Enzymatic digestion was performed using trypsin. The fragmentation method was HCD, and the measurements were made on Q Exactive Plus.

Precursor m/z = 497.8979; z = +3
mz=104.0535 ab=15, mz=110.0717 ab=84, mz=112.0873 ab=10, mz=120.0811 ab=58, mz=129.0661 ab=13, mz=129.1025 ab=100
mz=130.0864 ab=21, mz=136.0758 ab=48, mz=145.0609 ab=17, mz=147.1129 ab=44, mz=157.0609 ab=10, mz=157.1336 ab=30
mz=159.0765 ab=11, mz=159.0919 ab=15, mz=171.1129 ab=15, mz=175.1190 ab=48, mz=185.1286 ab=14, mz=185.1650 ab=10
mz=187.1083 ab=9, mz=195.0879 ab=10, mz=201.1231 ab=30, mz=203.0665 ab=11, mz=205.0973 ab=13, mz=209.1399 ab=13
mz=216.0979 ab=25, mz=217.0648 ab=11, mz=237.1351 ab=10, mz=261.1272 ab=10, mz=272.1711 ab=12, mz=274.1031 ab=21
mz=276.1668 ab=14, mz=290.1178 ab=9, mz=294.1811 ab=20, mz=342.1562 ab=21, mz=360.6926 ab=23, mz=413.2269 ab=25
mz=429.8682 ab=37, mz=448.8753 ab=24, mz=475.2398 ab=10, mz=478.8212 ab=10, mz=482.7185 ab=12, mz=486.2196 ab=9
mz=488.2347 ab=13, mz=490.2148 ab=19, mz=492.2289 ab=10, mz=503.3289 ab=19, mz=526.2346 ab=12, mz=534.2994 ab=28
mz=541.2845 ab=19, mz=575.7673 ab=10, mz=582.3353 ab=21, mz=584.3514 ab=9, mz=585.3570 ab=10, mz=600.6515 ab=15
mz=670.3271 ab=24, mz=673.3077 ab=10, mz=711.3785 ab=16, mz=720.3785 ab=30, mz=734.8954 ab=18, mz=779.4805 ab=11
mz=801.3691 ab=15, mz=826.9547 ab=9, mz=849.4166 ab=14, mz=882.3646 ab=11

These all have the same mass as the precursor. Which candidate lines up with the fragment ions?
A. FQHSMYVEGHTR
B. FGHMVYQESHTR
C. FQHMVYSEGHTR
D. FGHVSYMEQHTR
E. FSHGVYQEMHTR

D, namely FGHVSYMEQHTR.

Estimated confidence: very strong
What each peak is: 110.0717 = immonium H, 120.0811 = immonium F, 136.0758 = immonium Y, 175.1190 = y1, 429.8682 = y10^3, 413.2269 = y3, 448.8753 = y11^3, 670.3271 = y5, 342.1562 = b3, 541.2845 = y4, 801.3691 = y6, 104.0535 = immonium M, 276.1668 = y2, 205.0973 = b2, 482.7185 = y7^2, 526.2346 = y8^2, 673.3077 = b6-H2O, 112.0873 = immonium R-NH3, 575.7673 = y9^2